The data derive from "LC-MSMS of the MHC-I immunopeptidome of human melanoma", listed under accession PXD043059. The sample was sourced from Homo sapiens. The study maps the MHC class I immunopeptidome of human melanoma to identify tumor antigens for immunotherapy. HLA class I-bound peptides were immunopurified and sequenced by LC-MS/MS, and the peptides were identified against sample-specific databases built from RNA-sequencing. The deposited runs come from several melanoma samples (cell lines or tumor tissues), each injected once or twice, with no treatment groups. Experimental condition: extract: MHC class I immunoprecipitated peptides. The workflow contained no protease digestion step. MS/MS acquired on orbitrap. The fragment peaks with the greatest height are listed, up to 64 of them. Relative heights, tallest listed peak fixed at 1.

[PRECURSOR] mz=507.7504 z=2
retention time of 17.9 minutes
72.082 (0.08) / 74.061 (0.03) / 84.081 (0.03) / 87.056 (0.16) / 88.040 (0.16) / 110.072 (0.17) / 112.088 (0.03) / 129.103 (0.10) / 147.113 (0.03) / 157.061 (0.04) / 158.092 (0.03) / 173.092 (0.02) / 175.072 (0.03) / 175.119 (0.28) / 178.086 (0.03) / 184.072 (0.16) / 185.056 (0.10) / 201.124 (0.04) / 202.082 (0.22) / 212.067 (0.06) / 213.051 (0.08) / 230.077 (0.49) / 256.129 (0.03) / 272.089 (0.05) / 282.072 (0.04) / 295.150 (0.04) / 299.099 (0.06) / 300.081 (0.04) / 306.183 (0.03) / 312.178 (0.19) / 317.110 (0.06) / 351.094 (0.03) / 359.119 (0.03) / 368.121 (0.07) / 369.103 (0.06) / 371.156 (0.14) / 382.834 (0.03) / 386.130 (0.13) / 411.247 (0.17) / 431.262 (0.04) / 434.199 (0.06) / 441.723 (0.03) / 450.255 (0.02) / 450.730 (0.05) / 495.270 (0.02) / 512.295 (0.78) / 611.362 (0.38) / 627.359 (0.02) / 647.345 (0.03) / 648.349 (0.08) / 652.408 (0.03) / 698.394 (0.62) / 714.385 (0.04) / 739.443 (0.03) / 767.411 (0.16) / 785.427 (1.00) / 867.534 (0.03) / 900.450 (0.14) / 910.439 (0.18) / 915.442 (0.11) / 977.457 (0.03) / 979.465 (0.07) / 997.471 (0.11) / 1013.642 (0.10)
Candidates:
* NDSSVTVHR | 0.99
Theoretical neutral mass: 1013.4890 Da
Share of listed intensity explained: 75%
Cleavages seen: 8 of 8
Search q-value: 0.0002
Measured neutral mass: 1013.486 Da
Interpreted peaks:
72.082 (0.08) <immonium V> / 74.061 (0.03) <immonium T> / 84.081 (0.03) <unassigned> / 87.056 (0.16) <a1> / 88.040 (0.16) <immonium D> / 110.072 (0.17) <immonium H> / 112.088 (0.03) <immonium R-NH3> / 129.103 (0.10) <unassigned> / 147.113 (0.03) <unassigned> / 157.061 (0.04) <int(SS-H2O)> / 158.092 (0.03) <y1-NH3> / 173.092 (0.02) <unassigned> / 175.072 (0.03) <int(SS)> / 175.119 (0.28) <y1> / 178.086 (0.03) <unassigned> / 184.072 (0.16) <unassigned> / 185.056 (0.10) <unassigned> / 201.124 (0.04) <int(VT)> / 202.082 (0.22) <a2> / 212.067 (0.06) <b2-H2O> / 213.051 (0.08) <b2-NH3> / 230.077 (0.49) <b2> / 256.129 (0.03) <unassigned> / 272.089 (0.05) <unassigned> / 282.072 (0.04) <unassigned> / 295.150 (0.04) <y2-NH3> / 299.099 (0.06) <b3-H2O> / 300.081 (0.04) <b3-NH3> / 306.183 (0.03) <y5++> / 312.178 (0.19) <y2> / 317.110 (0.06) <b3> / 351.094 (0.03) <unassigned> / 359.119 (0.03) <unassigned> / 368.121 (0.07) <unassigned> / 369.103 (0.06) <unassigned> / 371.156 (0.14) <unassigned> / 382.834 (0.03) <unassigned> / 386.130 (0.13) <b4-H2O> / 411.247 (0.17) <y3> / 431.262 (0.04) <unassigned> / 434.199 (0.06) <unassigned> / 441.723 (0.03) <y8-H2O++> / 450.255 (0.02) <unassigned> / 450.730 (0.05) <y8++> / 495.270 (0.02) <y4-NH3> / 512.295 (0.78) <y4> / 611.362 (0.38) <y5> / 627.359 (0.02) <unassigned> / 647.345 (0.03) <unassigned> / 648.349 (0.08) <unassigned> / 652.408 (0.03) <unassigned> / 698.394 (0.62) <y6> / 714.385 (0.04) <unassigned> / 739.443 (0.03) <unassigned> / 767.411 (0.16) <y7-H2O> / 785.427 (1.00) <y7> / 867.534 (0.03) <unassigned> / 900.450 (0.14) <y8> / 910.439 (0.18) <unassigned> / 915.442 (0.11) <unassigned> / 977.457 (0.03) <unassigned> / 979.465 (0.07) <unassigned> / 997.471 (0.11) <unassigned> / 1013.642 (0.10) <unassigned>